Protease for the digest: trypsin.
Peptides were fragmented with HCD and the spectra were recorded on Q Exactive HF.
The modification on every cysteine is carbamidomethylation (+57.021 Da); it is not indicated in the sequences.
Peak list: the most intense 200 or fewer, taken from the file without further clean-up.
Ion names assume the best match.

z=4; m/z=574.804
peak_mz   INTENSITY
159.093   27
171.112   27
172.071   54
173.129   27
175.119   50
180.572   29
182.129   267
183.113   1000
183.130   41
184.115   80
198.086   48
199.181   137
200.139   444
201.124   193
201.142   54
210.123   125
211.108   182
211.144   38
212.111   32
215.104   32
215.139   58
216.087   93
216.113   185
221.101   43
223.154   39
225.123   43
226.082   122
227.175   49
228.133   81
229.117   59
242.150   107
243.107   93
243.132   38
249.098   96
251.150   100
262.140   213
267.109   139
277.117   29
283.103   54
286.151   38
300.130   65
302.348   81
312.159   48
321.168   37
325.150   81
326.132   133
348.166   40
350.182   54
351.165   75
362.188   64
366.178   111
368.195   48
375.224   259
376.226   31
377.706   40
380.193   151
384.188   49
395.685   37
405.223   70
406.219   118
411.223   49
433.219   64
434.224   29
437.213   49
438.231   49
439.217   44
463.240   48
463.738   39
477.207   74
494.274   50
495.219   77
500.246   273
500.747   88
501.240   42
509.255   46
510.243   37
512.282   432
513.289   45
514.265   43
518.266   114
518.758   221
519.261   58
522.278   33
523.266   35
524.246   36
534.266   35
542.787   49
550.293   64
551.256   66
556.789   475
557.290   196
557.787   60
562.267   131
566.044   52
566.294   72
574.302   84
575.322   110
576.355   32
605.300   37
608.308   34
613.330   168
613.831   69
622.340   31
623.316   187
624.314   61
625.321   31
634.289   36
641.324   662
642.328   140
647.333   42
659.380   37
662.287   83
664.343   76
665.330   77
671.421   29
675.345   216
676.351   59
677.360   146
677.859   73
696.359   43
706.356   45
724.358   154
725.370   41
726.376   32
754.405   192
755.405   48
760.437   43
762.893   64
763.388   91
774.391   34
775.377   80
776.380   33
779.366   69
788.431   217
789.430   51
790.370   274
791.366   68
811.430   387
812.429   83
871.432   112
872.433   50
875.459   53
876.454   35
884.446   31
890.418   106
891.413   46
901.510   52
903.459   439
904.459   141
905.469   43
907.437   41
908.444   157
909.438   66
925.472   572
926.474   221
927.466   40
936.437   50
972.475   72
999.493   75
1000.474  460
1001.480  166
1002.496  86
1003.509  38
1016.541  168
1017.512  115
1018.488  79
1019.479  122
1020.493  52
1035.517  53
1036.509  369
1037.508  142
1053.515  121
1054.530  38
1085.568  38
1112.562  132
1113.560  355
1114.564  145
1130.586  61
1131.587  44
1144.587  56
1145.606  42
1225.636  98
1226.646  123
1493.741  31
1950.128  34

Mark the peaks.
y5: 641.324
y8: 925.472
b9-H2O(2+): 556.789
b8-NH3: 1000.474
a2: 200.139
y4: 512.282
y7: 811.430
y9-NH3: 1036.509
b9-NH3: 1113.560
b8-H2O(2+): 500.246
y3: 375.224
y8 M+1: 926.474
y9-NH3(2+): 518.758
y2: 262.140
b9-H2O(2+) M+1: 557.290
int(DL-CO): 201.124
y6: 754.405
y5-H2O: 623.316
b2-NH3: 211.108
b10-H2O(2+): 613.330
b8-NH3 M+1: 1001.480
y8-NH3: 908.444
b6-NH3: 724.358
int(IEH): 380.193
b11-H2O(2+): 677.360
b9-NH3 M+1: 1114.564
y9-NH3 M+1: 1037.508
y5 M+1: 642.328
int(EH): 267.109
int(LI-CO): 199.181
b3-NH3: 326.132
b9-H2O: 1112.562
b2-H2O: 210.123
b10-NH3: 1226.646
y7(2+): 406.219
y9-H2O(2+): 518.266
b7-NH3: 871.432
int(HLD): 366.178
int(IQ): 242.150
int(HL): 251.150
int(EH-H2O): 249.098
int(QN): 243.107
b13-NH3(2+): 763.388
b8-H2O(2+) M+1: 500.747
y7 M+1: 812.429
b2: 228.133
b3-H2O: 325.150
int(EHLD): 495.219
b8-H2O: 999.493
b11-H2O(2+) M+1: 677.859
b10-H2O(2+) M+1: 613.831
int(QNG): 300.130
b6-H2O(2+): 362.188
b13-H2O(2+): 762.893
int(ERF): 433.219
b9: 1130.586
y5-H2O M+1: 624.314
b9-H2O(2+) M+2: 557.787
int(DL): 229.117
int(LE-CO): 215.139
y9-NH3(2+) M+1: 519.261
int(NG): 172.071
a2 M+1: 201.142
y9-H2O: 1035.517
y4-H2O: 494.274
b7-NH3 M+1: 872.433
b4-H2O: 438.231
int(GIEH): 437.213
int(LI): 227.175
y18(4+): 542.787
y6 M+1: 755.405
y5-H2O(2+): 312.159
y8(2+): 463.240
b8(2+): 509.255
y4 M+1: 513.289
b4-NH3: 439.217
b9 M+1: 1131.587
y12-NH3(2+): 696.359
int(LE-H2O): 225.123
y6(2+): 377.706
int(HL-CO): 223.154
y8(2+) M+1: 463.738
int(LE): 243.132
int(ER): 286.151
y5(2+): 321.168
b2-NH3 M+1: 212.111
int(VD): 215.104
y5-H2O M+2: 625.321
y3 M+1: 376.226
b10(2+): 622.340
b15-NH3(2+): 884.446
int(FE): 277.117
int(ERF) M+1: 434.224
int(GI): 171.112

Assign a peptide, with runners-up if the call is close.
QVDLERFELIQNGIEHLDK
How sure: 99%